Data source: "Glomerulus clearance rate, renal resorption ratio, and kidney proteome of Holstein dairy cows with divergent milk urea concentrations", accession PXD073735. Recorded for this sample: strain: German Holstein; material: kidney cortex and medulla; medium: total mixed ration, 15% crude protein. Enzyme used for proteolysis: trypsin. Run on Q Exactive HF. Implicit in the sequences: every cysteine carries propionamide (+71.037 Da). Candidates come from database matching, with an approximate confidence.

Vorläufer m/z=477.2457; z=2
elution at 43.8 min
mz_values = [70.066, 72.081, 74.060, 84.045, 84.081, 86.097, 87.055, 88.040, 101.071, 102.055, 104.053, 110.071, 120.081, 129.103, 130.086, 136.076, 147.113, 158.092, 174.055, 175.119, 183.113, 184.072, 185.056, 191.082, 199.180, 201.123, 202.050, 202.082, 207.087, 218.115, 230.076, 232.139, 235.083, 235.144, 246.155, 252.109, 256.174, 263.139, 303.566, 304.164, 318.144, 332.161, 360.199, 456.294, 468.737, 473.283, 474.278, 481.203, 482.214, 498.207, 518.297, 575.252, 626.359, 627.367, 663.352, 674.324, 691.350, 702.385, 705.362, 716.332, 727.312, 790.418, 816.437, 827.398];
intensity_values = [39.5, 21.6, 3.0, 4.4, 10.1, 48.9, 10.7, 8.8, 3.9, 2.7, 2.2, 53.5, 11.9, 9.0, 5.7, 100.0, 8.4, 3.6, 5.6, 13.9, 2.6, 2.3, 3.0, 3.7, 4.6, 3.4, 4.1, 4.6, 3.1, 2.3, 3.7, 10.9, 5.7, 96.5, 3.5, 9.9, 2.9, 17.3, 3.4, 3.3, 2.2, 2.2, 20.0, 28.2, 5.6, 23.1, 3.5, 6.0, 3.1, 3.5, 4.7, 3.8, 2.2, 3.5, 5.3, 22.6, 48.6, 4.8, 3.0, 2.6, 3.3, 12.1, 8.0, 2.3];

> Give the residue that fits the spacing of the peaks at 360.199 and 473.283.
Spacing 113.084 -> leucine or isoleucine (L/I), residue mass 113.084.

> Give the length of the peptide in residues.
A total of 7 residues.

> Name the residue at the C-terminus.
Arginine, R.

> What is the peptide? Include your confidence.
YVW[Dioxidation]LQGR [90%]

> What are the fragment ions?
immonium Y	136.08
a2	235.14
immonium L/I	86.10
y5	691.35
y4	473.28
y5-NH3	674.32
immonium V	72.08
y3	360.20
b2	263.14
y1	175.12
y6	790.42
y2	232.14
b3	481.20
immonium Q-NH3	84.05
immonium Q	101.07
y1-NH3	158.09
internal W[Dioxidation]L-CO	304.16
internal VW[Dioxidation]	318.14
internal W[Dioxidation]L	332.16

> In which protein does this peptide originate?
N-acylglucosamine 2-epimerase (RENBP, Q2KIS1), residues 54 to 60.